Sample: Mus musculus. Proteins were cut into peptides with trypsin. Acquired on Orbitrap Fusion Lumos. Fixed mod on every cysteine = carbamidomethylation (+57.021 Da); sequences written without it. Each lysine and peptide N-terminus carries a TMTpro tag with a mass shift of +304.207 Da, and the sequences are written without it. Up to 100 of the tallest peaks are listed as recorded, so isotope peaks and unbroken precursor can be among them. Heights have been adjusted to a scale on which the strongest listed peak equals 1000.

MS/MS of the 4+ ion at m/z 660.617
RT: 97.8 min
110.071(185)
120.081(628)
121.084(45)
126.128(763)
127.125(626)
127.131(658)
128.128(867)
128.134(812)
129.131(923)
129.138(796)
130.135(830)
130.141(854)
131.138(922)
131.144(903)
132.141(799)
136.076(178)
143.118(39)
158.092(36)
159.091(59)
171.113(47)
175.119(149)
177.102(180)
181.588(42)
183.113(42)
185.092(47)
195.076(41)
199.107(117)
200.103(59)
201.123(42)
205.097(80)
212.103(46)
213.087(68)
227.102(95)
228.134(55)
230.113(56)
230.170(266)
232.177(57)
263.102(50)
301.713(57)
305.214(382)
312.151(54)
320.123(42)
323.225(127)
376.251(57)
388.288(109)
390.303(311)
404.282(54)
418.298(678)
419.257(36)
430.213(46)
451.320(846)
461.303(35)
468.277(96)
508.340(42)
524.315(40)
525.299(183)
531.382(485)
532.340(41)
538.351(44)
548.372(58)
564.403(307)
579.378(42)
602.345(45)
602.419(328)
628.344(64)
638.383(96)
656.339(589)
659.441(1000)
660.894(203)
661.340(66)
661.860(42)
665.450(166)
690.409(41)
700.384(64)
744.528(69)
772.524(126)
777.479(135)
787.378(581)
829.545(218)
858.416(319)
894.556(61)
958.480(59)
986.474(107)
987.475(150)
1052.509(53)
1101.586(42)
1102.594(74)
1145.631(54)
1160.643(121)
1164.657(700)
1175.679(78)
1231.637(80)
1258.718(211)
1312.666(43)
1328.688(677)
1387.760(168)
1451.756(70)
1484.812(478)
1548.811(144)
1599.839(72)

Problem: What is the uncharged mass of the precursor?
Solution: 2638.439 Da, found by subtracting 1.00728 from the m/z and multiplying the difference by 4.

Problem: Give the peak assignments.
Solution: 451.320 -> y1; 579.378 -> y2; 777.479 -> y4; 524.315 -> y6^2+; 1175.679 -> y7; 1451.756 -> y9; 1548.811 -> y10; 418.298 -> b1; 531.382 -> b2; 602.419 -> b3; 772.524 -> b5; 829.545 -> b6; 1258.718 -> y8-CH4SO; 1387.760 -> y9-CH4SO; 1484.812 -> y10-CH4SO; 1599.839 -> y11-CH4SO; 390.303 -> a1; 744.528 -> a5; 228.134 -> GLG internal; 320.123 -> GFD internal; 120.081 -> F immonium; 305.214 -> intact tag; 126.128 -> reporter ion; 127.125 -> reporter ion; 127.131 -> reporter ion; 128.128 -> reporter ion; 128.134 -> reporter ion; 129.131 -> reporter ion; 129.138 -> reporter ion; 130.135 -> reporter ion; 130.141 -> reporter ion; 131.138 -> reporter ion; 131.144 -> reporter ion; 132.141 -> reporter ion; 121.084 -> F immonium isotope

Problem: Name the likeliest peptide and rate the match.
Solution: ILAGLGFDPEM(+15.99)QNRPTQK
Certainty: almost certain, 99%

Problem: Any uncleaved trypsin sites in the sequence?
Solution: No.

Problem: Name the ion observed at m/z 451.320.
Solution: Ion y1 is the peak at m/z 451.320: the last residue (K), charge 1+.

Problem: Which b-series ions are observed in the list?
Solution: b1, b2, b3, b5 and b6.